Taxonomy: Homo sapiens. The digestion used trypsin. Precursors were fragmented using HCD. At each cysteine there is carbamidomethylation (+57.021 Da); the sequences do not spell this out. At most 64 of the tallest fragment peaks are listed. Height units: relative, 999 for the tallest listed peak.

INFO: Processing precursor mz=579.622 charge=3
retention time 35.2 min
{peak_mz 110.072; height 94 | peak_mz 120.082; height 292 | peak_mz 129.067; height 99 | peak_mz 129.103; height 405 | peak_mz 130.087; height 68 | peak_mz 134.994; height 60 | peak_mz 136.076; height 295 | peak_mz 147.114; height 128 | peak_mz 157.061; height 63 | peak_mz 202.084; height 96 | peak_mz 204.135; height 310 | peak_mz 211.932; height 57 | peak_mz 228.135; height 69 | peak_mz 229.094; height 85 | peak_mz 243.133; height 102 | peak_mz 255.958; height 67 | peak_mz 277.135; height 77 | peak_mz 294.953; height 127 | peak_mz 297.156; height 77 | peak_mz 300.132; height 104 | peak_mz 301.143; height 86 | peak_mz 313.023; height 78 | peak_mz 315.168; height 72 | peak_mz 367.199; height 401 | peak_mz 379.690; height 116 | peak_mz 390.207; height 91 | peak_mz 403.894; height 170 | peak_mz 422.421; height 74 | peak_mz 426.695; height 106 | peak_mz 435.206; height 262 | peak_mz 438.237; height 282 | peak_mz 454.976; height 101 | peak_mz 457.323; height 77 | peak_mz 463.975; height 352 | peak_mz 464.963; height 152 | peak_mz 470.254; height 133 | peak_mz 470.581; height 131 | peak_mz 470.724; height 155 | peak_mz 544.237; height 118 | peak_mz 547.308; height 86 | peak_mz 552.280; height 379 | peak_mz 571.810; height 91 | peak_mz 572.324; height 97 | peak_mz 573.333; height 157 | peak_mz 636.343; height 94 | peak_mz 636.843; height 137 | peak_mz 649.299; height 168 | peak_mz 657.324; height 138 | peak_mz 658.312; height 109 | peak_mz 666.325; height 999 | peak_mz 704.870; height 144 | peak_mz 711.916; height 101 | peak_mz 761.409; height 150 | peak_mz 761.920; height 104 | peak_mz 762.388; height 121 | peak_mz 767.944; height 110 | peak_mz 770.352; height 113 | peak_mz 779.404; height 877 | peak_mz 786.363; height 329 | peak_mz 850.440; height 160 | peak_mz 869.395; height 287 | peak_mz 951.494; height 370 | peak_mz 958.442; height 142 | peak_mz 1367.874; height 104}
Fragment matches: y1-H2O 129.103 | y1-NH3 130.087 | imm Y 136.076 | y1 147.114 | y2 204.135 | int(LN) 228.135 | int(NN) 229.094 | int(IQ(deam)) 243.133 | int(GEK-H2O) 297.156 | int(NNA) 300.132 | int(GEK) 315.168 | y3 367.199 | y7++ 390.207 | b8-H2O++ 435.206 | y4 438.237 | b9-H2O++ 470.724 | b5 544.237 | y5 552.280 | y6-NH3 649.299 | b6 657.324 | y6 666.325 | y7-NH3 762.388 | y7 779.404 | b7 786.363 | y8 850.440 | b8-H2O 869.395 | y9 951.494 | b9 958.442
Possible identities:
1) NGEKDIQ(deam)TALNNAYGK [80%]
2) N(deam)GEKDIQTALNNAYGK [15%]
Same sequence; the site is what is uncertain.